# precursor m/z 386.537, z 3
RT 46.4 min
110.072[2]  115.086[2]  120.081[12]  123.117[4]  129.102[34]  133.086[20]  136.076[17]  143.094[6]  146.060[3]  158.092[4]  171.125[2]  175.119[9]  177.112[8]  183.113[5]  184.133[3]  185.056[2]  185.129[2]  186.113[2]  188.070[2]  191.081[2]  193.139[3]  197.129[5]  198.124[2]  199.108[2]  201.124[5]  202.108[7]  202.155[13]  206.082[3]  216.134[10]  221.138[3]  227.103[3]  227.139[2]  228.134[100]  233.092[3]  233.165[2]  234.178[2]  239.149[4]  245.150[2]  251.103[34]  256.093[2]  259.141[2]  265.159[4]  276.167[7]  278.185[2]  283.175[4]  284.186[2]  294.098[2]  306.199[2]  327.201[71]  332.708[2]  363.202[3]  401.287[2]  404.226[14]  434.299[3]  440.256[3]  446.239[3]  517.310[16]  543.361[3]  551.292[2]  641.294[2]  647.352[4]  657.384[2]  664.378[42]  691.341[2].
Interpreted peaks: y5 (664.38), a2 (251.10), immonium Y (136.08), y4 (517.31), y3 (404.23), immonium F (120.08), y1 (175.12), y2 (276.17), y5-17 (647.35), y1-17 (158.09), y7^2 (440.26), int. SKF (363.20), b5 (641.29), y2-17 (259.14)
What it could be:
1) DYSKFIQTR [secure, 99%]
Modified residues: none | Calculated monoisotopic mass: 1156.5877 Da | Matched intensity: 31% | Backbone bonds with an ion: 6 of 8 | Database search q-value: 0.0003 | From protein: Bromodomain and WD repeat-containing protein 3 (BRWD3, Q6RI45) | Protein's organism: Homo sapiens | Precursor neutral mass: 1156.589 Da

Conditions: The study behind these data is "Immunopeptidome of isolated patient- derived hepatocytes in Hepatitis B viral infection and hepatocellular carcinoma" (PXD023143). Origin (species): Homo sapiens. Sample details: extract: HLA-I bound peptides (immunoprecipitation). The peptides were measured without protease digestion. Spectra from Orbitrap Fusion Lumos, fragmentation method HCD.